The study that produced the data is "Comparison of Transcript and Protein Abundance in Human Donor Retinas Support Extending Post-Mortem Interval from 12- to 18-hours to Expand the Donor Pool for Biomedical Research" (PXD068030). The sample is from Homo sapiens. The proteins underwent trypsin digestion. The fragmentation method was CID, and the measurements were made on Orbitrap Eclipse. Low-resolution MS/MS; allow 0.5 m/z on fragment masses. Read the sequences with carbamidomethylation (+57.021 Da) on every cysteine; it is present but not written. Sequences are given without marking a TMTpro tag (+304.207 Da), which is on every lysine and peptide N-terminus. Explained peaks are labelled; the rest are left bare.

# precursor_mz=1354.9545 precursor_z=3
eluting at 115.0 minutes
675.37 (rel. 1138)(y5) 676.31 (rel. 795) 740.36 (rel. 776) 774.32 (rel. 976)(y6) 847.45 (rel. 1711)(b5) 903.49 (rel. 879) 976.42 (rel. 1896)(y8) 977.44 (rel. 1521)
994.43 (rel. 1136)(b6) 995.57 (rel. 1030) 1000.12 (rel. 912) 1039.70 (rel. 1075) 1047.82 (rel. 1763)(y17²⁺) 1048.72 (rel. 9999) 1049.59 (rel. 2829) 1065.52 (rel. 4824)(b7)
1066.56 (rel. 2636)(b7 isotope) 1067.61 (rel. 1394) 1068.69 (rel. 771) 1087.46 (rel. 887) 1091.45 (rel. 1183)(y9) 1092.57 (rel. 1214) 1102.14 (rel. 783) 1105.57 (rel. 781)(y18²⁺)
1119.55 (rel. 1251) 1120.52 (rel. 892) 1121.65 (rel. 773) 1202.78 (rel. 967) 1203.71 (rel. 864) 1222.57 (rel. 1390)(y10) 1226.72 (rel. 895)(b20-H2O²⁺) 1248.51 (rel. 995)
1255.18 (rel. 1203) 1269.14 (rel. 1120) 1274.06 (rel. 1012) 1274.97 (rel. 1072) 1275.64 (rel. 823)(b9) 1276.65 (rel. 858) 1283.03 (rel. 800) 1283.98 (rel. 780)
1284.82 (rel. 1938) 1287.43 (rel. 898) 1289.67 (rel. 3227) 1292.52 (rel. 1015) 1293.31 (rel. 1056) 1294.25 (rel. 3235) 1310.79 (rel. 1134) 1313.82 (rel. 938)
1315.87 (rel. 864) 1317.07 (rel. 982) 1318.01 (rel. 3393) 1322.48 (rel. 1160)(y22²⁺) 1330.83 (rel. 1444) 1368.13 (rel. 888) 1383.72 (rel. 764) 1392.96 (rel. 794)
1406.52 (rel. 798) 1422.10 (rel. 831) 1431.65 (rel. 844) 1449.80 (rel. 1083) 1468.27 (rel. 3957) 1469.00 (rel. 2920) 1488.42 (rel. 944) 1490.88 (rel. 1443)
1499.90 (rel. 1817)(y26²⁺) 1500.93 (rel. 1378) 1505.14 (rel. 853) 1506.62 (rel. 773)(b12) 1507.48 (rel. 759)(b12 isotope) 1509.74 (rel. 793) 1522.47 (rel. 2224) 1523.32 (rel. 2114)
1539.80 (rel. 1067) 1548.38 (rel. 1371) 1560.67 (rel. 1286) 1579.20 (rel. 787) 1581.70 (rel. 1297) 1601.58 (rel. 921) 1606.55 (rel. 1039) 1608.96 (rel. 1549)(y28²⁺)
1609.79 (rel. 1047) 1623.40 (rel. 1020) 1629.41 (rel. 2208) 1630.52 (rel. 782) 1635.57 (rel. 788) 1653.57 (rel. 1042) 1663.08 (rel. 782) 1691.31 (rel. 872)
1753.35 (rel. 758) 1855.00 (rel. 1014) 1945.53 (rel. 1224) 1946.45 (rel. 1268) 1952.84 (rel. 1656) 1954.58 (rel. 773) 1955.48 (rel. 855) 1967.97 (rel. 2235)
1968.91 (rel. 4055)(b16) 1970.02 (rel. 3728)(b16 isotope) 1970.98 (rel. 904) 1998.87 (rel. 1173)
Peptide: GPCLDFAPLSGSFEAN(deam)PPFCEELMDAMVSHFER - 0.35 / anything else - 0.65
Neutral mass: 4061.842 Da